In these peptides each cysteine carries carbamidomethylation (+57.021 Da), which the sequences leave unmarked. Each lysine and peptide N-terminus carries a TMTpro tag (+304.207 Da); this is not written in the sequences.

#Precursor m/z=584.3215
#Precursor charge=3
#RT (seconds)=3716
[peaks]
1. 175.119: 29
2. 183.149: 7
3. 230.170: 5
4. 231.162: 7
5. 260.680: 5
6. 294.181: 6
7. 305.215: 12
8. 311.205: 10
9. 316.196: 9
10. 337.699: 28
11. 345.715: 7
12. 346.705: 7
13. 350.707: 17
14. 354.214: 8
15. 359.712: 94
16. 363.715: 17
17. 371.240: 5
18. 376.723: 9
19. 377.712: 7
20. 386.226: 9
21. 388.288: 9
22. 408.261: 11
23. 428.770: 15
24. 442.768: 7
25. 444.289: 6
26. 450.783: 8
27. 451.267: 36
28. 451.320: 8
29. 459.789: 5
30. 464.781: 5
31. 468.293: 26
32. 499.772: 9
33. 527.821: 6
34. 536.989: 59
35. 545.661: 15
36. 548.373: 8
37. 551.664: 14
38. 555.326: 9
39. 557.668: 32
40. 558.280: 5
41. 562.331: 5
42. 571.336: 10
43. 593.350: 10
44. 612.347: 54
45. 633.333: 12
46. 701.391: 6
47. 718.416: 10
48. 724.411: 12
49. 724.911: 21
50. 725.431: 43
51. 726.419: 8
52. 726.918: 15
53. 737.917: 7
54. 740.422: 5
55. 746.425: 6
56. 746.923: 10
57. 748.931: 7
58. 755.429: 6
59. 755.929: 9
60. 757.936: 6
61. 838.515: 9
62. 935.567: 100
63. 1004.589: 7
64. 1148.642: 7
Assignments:
| m/z | ion |
|---|---|
| 175.119 | y(1) |
| 371.240 | y(3) |
| 468.293 | y(4) |
| 555.326 | y(5) |
| 612.347 | y(6) |
| 725.431 | y(7) |
| 838.515 | y(8) |
| 935.567 | y(9) |
| 231.162 | b(1)^2 |
| 354.214 | y(3)-NH3 |
| 451.267 | y(4)-NH3 |
| 1004.589 | y(10)-H3PO4 |
| 316.196 | b(3)-H2O^2 |
| 718.416 | b(4)-H3PO4 |
| 359.712 | b(4)-H3PO4^2 |
| 464.781 | b(6)-H3PO4^2 |
| 593.350 | b(9)-H3PO4^2 |
| 633.333 | b(9)-H2O^2 |
| 551.664 | p-H3PO4^3 |
| 294.181 | int(PPV) |
| 305.215 | tag ion |
Proposed peptide: RSTS(ph)PIIGSPPVR
ID confidence: 0.75
Lower-ranked matches: RST(ph)SPIIGSPPVR (prob. 0.15); RS(ph)TSPIIGSPPVR (prob. 0.10)
Protein match: Protein PAT1 homolog 1 (PATL1, Q86TB9)

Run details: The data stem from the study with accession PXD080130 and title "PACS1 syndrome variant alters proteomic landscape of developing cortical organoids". This sample is of Homo sapiens origin. Digestion protease: trypsin. The mass spectrometer used was Orbitrap Fusion Lumos, with HCD as the fragmentation method.